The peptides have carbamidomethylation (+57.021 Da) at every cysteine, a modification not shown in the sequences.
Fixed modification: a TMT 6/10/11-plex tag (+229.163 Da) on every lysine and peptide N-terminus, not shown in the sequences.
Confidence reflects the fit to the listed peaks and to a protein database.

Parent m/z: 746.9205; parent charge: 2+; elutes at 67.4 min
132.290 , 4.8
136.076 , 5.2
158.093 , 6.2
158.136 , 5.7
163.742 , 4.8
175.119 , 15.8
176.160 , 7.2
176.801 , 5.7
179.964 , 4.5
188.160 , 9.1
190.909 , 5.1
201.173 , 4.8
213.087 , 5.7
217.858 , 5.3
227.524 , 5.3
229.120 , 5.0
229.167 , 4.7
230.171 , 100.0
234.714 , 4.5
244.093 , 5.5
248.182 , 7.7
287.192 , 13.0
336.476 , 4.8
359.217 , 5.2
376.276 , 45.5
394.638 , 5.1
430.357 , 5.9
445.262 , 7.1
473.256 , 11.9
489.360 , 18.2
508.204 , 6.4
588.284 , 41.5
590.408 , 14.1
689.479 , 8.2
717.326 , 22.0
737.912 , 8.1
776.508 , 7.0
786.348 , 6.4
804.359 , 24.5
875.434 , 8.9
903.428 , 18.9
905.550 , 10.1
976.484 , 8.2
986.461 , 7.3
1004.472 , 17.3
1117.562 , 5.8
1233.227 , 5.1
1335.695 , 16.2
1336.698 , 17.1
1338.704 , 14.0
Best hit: GGEDESVTLK
Match confidence: 0.99
Formula: C58[13C]8H111N13[15N]2O23; Monoisotopic mass: 1491.8186 Da; Error: +5.2 ppm; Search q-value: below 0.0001; Protein: Rho GTPase-activating protein 26 (Arhgap26, Q6ZQ82); Species: Mus musculus
What each peak is:
132.290 , 4.8 none
136.076 , 5.2 none
158.093 , 6.2 none
158.136 , 5.7 none
163.742 , 4.8 none
175.119 , 15.8 none
176.160 , 7.2 none
176.801 , 5.7 none
179.964 , 4.5 none
188.160 , 9.1 none
190.909 , 5.1 none
201.173 , 4.8 none
213.087 , 5.7 none
217.858 , 5.3 none
227.524 , 5.3 none
229.120 , 5.0 none
229.167 , 4.7 none
230.171 , 100.0 whole tag
234.714 , 4.5 none
244.093 , 5.5 none
248.182 , 7.7 none
287.192 , 13.0 b1
336.476 , 4.8 none
359.217 , 5.2 none
376.276 , 45.5 y1
394.638 , 5.1 none
430.357 , 5.9 none
445.262 , 7.1 a3
473.256 , 11.9 b3
489.360 , 18.2 y2
508.204 , 6.4 none
588.284 , 41.5 b4
590.408 , 14.1 y3
689.479 , 8.2 y4
717.326 , 22.0 b5
737.912 , 8.1 precursor-H2O^2
776.508 , 7.0 y5
786.348 , 6.4 b6-H2O
804.359 , 24.5 b6
875.434 , 8.9 a7
903.428 , 18.9 b7
905.550 , 10.1 y6
976.484 , 8.2 a8
986.461 , 7.3 b8-H2O
1004.472 , 17.3 b8
1117.562 , 5.8 b9
1233.227 , 5.1 none
1335.695 , 16.2 none
1336.698 , 17.1 none
1338.704 , 14.0 none

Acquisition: The origin of the sample is Mus musculus. The digesting enzyme was trypsin. The experiment used Orbitrap Fusion Lumos as its mass spectrometer.